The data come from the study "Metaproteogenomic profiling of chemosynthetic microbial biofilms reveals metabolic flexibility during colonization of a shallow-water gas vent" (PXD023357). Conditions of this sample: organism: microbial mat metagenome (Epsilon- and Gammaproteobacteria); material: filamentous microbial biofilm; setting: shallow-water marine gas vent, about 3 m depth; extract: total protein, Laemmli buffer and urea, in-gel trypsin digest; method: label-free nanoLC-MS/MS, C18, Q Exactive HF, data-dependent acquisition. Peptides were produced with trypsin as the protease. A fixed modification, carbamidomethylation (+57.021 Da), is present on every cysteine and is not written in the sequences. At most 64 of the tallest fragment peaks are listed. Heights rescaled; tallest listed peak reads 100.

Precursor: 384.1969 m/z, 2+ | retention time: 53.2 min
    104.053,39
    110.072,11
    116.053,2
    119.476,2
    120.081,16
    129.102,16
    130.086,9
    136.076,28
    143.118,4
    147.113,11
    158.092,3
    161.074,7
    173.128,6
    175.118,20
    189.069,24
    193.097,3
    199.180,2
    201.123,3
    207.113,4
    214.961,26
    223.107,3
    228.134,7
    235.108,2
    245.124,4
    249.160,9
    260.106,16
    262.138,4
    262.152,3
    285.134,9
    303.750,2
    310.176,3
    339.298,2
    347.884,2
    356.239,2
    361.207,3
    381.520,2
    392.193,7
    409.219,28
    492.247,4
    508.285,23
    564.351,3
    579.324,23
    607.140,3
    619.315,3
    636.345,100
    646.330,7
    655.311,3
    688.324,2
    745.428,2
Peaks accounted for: y1 175.118 | y2 262.152 | y3 409.219 | y4 508.285 | y5 579.324 | y6 636.345 | b2 189.069 | b3 260.106 | y1-NH3 158.092 | y2-NH3 245.124 | y3-NH3 392.193 | y6-NH3 619.315 | a2 161.074 | int. FS-CO 207.113 | int. GAV 228.134 | int. FS 235.108 | imm(M) 104.053 | imm(F) 120.081
Best candidate: MGAVFSR, 0.99
Theoretical neutral mass: 766.3796 Da
Share of listed intensity explained: 64%
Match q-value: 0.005
Precursor neutral mass: 766.379 Da
Residues whose order the peaks leave open: none